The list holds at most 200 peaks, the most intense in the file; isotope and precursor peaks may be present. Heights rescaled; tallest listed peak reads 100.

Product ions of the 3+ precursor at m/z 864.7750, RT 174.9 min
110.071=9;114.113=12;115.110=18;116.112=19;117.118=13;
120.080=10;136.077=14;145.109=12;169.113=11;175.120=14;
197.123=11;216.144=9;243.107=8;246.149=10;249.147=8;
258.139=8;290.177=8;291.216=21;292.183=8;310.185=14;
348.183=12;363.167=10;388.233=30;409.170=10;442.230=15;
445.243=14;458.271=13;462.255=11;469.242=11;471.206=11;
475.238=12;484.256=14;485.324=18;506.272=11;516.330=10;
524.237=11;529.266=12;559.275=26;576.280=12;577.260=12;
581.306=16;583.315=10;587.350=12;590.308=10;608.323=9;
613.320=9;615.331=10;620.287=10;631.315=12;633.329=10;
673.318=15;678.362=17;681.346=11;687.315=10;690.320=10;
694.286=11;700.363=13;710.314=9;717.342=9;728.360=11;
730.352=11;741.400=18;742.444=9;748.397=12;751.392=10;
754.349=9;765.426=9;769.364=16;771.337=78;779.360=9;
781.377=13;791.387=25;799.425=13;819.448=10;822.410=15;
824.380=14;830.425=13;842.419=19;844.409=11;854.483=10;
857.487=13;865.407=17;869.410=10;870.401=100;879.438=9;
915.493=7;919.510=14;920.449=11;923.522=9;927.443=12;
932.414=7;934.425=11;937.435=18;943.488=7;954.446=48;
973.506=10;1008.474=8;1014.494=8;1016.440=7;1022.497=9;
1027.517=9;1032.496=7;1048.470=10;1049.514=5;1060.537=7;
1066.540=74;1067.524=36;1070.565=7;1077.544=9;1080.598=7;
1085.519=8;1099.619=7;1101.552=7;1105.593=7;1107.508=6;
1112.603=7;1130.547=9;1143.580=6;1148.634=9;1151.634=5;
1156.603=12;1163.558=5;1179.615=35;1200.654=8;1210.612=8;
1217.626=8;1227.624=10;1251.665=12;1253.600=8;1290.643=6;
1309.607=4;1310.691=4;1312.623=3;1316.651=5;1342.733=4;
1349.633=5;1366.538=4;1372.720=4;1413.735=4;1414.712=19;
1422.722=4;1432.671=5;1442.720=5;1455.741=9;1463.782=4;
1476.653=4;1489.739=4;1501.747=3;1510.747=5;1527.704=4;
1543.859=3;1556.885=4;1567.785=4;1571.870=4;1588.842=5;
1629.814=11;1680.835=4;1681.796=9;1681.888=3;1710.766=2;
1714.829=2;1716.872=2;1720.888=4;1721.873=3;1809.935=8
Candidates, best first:
1) (itraq4)-QNGGGPDVPVIYALLYTNNTWR (confidence 90%)
Mods: an iTRAQ 4-plex tag on the N-terminus
Elemental formula: C115[13C]3H178N31[15N]O34
Calculated mass: 2591.3254 Da
Error: -8.6 ppm
Share of listed intensity explained: 21%
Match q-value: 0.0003
Protein's organism: Acidithiobacillus ferrooxidans
Measured neutral mass: 2591.303 Da
Order not shown by the fragments: Q1-V8, P9-I11, A13-L14, T20-W21
Peak assignments:
114.113: tag reporter
115.110: tag reporter
116.112: tag reporter
117.118: tag reporter
136.077: Y immonium
145.109: cleaved tag
175.120: y1
462.255: y3
576.280: y4
673.318: y5-NH3
690.320: y5
791.387: y6
869.410: b8
937.435: y7-NH3
954.446: y7
1049.514: y8-H2O
1066.540: y19-NH3++
1067.524: y8
1251.665: y10
1414.712: y11
1510.747: y12-NH3

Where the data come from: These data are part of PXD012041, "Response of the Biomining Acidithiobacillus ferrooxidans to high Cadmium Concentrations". The sample under study is from Acidithiobacillus ferrooxidans ATCC 53993. The digestion used trypsin. The instrument in this experiment was TripleTOF 5600.